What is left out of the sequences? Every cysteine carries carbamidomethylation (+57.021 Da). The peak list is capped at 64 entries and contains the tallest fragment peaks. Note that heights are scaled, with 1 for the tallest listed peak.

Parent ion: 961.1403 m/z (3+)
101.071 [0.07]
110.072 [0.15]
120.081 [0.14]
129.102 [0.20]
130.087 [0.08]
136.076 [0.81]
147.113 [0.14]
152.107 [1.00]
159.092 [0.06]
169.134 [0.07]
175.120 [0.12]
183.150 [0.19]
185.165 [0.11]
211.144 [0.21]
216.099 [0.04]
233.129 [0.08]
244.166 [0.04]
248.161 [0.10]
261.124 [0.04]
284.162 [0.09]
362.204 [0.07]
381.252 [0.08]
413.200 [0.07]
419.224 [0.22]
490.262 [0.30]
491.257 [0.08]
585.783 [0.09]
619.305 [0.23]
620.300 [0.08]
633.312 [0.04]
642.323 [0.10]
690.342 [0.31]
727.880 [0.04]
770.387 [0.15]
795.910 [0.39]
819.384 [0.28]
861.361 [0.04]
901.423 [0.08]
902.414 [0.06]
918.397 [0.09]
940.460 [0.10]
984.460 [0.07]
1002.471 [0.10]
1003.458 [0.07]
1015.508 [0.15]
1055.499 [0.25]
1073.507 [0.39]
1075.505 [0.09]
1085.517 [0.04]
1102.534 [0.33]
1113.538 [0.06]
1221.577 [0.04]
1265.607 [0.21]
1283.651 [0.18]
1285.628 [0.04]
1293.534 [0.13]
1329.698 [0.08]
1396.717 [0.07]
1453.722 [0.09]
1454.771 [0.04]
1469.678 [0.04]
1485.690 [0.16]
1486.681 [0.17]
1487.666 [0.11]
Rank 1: LVEYHQMTAPLIGYYSK[Crotonyl]EAEAGNTK, probability 99%
PTMs: crotonylation on K17
Formula: C130H197N31O41S
Calculated monoisotopic mass: 2880.4004 Da
Precursor error: -0.5 ppm
Share of listed intensity explained: 67%
Backbone bonds with an ion: 19 of 24
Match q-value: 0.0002
Residues whose order the peaks leave open: L1-H5, G13-Y14
Peak identities:
- 101.071: imm(Q)
- 110.072: imm(H)
- 129.102: y1-H2O
- 130.087: y1-NH3
- 136.076: imm(Y)
- 147.113: y1
- 183.150: int. PL-CO
- 185.165: a2
- 211.144: int. PL
- 216.099: int. NT
- 248.161: y2
- 284.162: int. SK[Crotonyl]
- 362.204: y3
- 381.252: int. PLIG
- 413.200: int. SK[Crotonyl]E
- 419.224: y4
- 490.262: y5
- 585.783: b10++
- 619.305: y6
- 633.312: y11++
- 642.323: b5
- 690.342: y7
- 770.387: b6
- 819.384: y8
- 901.423: b7
- 984.460: b8-H2O
- 1002.471: b8
- 1015.508: y9
- 1055.499: b9-H2O
- 1073.507: b9
- 1085.517: y10-NH3
- 1102.534: y10
- 1265.607: y11
- 1283.651: b11
- 1396.717: b12
- 1485.690: y13
- 1486.681: y13 isotope

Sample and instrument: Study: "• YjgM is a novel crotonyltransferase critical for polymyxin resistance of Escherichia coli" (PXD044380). The material is from Escherichia coli. Sample conditions: material: whole-cell protein; genotype: wild type; extract: crotonyl-lysine peptide enrichment. Protease: trypsin. Mass spectrometer Q Exactive, fragmentation HCD.